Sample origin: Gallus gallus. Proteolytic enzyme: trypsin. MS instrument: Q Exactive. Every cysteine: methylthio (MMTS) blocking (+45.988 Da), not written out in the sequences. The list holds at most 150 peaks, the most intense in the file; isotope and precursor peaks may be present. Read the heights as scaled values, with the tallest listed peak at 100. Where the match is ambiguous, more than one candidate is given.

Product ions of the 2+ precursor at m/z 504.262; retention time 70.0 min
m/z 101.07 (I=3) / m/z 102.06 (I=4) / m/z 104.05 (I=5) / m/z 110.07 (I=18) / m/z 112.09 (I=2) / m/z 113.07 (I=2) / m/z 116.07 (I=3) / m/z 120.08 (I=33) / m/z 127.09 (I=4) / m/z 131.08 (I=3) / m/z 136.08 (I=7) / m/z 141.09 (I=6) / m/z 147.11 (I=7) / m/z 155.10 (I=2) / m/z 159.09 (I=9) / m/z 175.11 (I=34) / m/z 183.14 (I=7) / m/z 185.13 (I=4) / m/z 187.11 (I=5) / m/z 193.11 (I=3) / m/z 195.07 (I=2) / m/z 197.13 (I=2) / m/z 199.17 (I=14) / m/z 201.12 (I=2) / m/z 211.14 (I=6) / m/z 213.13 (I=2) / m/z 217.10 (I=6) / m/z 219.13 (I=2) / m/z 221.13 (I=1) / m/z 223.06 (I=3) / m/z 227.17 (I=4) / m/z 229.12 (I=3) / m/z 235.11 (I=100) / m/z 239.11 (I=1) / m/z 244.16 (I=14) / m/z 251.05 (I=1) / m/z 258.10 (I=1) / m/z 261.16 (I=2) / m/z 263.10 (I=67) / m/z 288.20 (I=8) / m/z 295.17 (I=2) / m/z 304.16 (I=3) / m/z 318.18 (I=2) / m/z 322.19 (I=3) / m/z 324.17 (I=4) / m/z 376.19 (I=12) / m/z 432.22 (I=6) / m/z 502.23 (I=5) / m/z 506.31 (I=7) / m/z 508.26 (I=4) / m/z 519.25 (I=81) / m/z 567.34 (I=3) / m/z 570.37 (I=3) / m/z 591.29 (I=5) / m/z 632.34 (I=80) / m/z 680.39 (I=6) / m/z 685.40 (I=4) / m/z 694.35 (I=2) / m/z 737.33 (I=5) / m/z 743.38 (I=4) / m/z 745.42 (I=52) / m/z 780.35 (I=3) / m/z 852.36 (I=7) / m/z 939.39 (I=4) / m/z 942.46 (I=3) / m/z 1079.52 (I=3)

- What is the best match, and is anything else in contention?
  DFLISQER
Confidence: 99%

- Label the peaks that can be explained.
  235.11 -> a2; 519.25 -> y4; 632.34 -> y5; 263.10 -> b2; 745.42 -> y6; 120.08 -> imm. F; 376.19 -> b3; 432.22 -> y3; 502.23 -> y4-NH3; 227.17 -> LI internal; 102.06 -> imm. E; 304.16 -> y2; 101.07 -> imm. Q; 261.16 -> FL internal; 112.09 -> imm. R-NH3

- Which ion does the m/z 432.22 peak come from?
  The peak at m/z 432.22 is y3: the last 3 residues (QER), charge 1+.